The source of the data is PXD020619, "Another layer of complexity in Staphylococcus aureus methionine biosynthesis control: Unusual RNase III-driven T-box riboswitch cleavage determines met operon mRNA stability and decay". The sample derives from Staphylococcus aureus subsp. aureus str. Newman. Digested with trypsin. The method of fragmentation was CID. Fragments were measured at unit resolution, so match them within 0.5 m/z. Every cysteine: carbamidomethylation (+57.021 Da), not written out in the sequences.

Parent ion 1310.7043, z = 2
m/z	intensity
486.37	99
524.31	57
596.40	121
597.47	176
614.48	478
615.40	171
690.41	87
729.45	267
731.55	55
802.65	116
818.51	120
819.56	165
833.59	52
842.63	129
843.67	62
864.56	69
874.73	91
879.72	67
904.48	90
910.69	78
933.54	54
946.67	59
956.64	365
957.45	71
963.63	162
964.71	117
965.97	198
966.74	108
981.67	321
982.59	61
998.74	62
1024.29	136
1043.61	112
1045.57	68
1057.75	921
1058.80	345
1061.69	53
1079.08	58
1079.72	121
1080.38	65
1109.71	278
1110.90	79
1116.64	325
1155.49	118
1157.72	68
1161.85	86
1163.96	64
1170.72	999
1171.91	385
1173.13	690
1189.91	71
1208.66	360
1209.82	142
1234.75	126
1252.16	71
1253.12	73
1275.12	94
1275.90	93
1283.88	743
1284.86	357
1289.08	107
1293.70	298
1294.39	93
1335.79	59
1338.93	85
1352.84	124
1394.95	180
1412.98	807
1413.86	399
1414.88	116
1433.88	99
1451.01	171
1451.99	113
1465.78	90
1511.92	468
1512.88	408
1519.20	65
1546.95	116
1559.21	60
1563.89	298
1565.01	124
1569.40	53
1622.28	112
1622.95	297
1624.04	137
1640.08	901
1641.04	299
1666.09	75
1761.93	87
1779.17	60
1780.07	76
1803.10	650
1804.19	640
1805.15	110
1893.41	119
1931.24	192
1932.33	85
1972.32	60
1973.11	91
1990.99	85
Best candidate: YILGQDKYQVELLTNLDQLPTR
Reliability: confident
Modifications: none
Elemental formula: C118H190N30O37
Calculated monoisotopic mass: 2619.3908 Da
Mass error: +1.2 ppm
Share of listed intensity explained: 72%
Backbone bonds with an ion: 13 of 21
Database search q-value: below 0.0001
Neutral mass: 2619.394 Da
Fragment ions: {"y4": 486.37, "y5": 614.48, "y6": 729.45, "y7": 842.63, "y8": 956.64, "y9": 1057.75, "y10": 1170.72, "y11": 1283.88, "y12": 1412.98, "y13": 1511.92, "y14": 1640.08, "y15": 1803.10, "y16": 1931.24, "b6": 690.41, "b7": 818.51, "b8": 981.67, "b9": 1109.71, "b10": 1208.66, "b12": 1451.01, "b13": 1563.89, "b15": 1779.17, "b16^2": 946.67, "y5-NH3": 597.47, "y12-H2O": 1394.95, "b8-H2O": 963.63, "b12-NH3": 1433.88, "b13-NH3": 1546.95, "y20^2 or b20^2": 1173.13, "y5+i": 615.40, "y7+i": 843.67, "y8+i": 957.45, "b8-H2O+i": 964.71, "b8+i": 982.59, "y9+i": 1058.80, "b9+i": 1110.90, "y10+i": 1171.91, "b10+i": 1209.82, "y11+i": 1284.86, "y12+i": 1413.86, "b12+i": 1451.99, "y13+i": 1512.88, "b13+i": 1565.01, "y14+i": 1641.04, "b15+i": 1780.07, "y15+i": 1804.19, "y16+i": 1932.33}